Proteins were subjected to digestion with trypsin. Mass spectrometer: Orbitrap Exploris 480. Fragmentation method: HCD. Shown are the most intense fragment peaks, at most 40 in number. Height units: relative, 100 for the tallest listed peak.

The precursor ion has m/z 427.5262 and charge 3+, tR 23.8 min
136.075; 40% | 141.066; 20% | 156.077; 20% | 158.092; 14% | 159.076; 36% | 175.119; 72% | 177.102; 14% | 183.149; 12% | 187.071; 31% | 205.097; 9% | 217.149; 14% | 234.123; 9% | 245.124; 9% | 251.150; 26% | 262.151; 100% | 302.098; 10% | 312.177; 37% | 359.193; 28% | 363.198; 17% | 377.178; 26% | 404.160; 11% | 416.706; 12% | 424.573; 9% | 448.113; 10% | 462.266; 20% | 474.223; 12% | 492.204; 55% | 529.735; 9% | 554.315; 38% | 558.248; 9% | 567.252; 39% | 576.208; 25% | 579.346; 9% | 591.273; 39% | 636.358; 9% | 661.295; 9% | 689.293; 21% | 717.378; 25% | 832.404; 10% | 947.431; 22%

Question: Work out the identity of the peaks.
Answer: 175.119 y1 +R | 312.177 y2 +H | 554.315 y4 +KN | 717.378 y5 +Y | 359.193 y5(2+) | 832.404 y6 +D | 416.706 y6(2+) | 947.431 y7 +D | 474.223 y7(2+) | 567.252 y9(2+) +GE | 205.097 b2 +FG | 158.092 y1-NH3 | 529.735 y8-H2O(2+) | 558.248 y9-H2O(2+) | 177.102 a2 | 159.076 int GE-CO | 187.071 int GE | 302.098 int GED | 136.075 imm Y

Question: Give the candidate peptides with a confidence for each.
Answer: FGEDDYKNHR - almost certain, 99%